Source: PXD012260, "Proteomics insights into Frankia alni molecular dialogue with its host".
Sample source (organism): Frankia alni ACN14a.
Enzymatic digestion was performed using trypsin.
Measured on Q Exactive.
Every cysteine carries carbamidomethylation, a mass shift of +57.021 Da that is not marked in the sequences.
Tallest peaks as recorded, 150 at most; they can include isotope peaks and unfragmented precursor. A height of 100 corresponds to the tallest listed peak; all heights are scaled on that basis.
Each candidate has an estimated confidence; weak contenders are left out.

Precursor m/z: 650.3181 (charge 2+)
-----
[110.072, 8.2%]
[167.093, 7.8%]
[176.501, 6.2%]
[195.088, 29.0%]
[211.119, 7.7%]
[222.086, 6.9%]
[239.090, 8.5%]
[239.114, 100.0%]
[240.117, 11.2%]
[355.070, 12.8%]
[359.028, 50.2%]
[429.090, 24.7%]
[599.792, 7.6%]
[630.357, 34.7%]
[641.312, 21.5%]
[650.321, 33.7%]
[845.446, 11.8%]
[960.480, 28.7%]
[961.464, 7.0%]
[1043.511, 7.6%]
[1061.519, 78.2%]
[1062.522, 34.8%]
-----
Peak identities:
mz,ion
239.114,b2
1061.519,y10
1062.522,y10 iso1
630.357,y6
650.321,precursor(2+)
960.480,y9
641.312,precursor-H2O(2+)
845.446,y8
240.117,b2 iso1
110.072,H immonium
211.119,a2
1043.511,y10-H2O
599.792,y11(2+)
Putative peptide: THTDSQPSVATR
Confidence: probable, 90%
Precursor error: +0.1 ppm
Protein match: Oxidoreductase Bacterial luciferase family protein (FRAAL3511, Q0RK06)
Location: 340-351
Organism: Frankia alni
Measured neutral mass: 1298.622 Da
Order not shown by the fragments: S5-Q6, P7-R12